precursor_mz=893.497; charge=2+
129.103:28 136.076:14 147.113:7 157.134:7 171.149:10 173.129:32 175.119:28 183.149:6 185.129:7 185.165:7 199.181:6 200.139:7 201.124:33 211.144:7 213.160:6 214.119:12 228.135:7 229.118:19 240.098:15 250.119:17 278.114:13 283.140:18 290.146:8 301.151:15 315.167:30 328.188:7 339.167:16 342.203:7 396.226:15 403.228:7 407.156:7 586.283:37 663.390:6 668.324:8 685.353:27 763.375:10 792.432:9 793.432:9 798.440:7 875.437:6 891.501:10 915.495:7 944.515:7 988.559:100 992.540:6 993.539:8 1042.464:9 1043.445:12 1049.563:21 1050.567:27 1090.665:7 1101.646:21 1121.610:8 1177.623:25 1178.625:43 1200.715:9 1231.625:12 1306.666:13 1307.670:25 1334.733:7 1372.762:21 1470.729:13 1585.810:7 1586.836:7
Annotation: [(175.12, "y1"), (891.50, "y8"), (988.56, "y9"), (1101.65, "y10"), (1200.72, "y11"), (1372.76, "y13"), (214.12, "b2"), (301.15, "b3"), (586.28, "b6"), (685.35, "b7"), (798.44, "b8"), (283.14, "b3-H2O"), (396.23, "b4-H2O"), (129.10, "a1"), (315.17, "int GSIG"), (328.19, "int DVI")]
Peptide candidates:
1. [Carbamidomethyl]-VGSIGDVIPGVQTFALR	0.70

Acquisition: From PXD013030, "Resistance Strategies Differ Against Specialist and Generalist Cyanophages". Sample details: organism: Synechococcus; treatment: cyanophage infection. The protease here was trypsin. For these measurements the instrument was Q Exactive and fragmentation was done by HCD.